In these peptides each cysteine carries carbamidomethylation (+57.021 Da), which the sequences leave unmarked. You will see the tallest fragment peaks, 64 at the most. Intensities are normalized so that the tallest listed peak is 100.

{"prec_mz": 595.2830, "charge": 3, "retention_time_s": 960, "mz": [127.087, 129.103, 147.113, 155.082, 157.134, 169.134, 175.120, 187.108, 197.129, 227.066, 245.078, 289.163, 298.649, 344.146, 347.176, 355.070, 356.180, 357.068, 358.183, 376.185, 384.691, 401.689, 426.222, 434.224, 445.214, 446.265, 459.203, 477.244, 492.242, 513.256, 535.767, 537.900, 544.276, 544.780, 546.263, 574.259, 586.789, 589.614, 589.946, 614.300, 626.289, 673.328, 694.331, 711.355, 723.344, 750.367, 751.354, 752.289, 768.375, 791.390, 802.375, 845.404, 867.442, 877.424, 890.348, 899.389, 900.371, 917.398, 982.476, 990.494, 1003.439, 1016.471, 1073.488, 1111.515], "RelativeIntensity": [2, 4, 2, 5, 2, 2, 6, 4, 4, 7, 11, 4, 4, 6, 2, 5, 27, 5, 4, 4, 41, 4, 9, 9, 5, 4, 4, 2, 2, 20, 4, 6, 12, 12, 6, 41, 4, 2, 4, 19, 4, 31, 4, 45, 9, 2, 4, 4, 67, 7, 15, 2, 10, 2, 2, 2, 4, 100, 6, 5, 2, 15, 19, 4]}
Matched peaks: 175.120 = y(1) +R; 289.163 = y(2) +N; 426.222 = y(3) +H; 513.256 = y(4) +S; 614.300 = y(5) +T; 711.355 = y(6) +P; 356.180 = y(6)^2; 768.375 = y(7) +G; 384.691 = y(7)^2; 867.442 = y(8) +V; 434.224 = y(8)^2; 982.476 = y(9) +D; 1111.515 = y(10) +E; 358.183 = b(3) +RSN; 445.214 = b(4) +S; 574.259 = b(5) +E; 673.328 = b(6) +V; 802.375 = b(7) +E; 401.689 = b(7)^2; 917.398 = b(8) +D; 459.203 = b(8)^2; 1016.471 = b(9) +V; 1073.488 = b(10) +G; 298.649 = y(5)-18^2; 694.331 = y(6)-17; 347.176 = y(6)-18^2; 750.367 = y(7)-18; 751.354 = y(7)-17; 899.389 = b(8)-18; 900.371 = b(8)-17; 546.263 = a(5); 589.614 = precursor-17^3; 127.087 = GP-28 internal; 155.082 = GP internal; 227.066 = ED-18 internal; 245.078 = ED internal; 344.146 = VED internal; 589.946 = precursor-17^3 13C
Hits:
- RSNSEVEDVGPTSHNR - near certain
Bonds covered: 13 of 15; Source protein: Probable ATP-dependent RNA helicase DDX10 (DDX10, Q13206); Measured neutral mass: 1782.827 Da

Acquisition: Material from Homo sapiens was analysed. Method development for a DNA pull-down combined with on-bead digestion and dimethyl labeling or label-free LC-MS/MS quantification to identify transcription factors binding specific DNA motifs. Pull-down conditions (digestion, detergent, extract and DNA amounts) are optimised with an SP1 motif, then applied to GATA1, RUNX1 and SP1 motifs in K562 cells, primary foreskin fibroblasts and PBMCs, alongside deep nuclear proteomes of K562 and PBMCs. Experimental condition: treatment: SP1 motif DNA; method: label-free; digestion: trypsin and LysC. Proteins were digested with trypsin. Fragmentation type: HCD.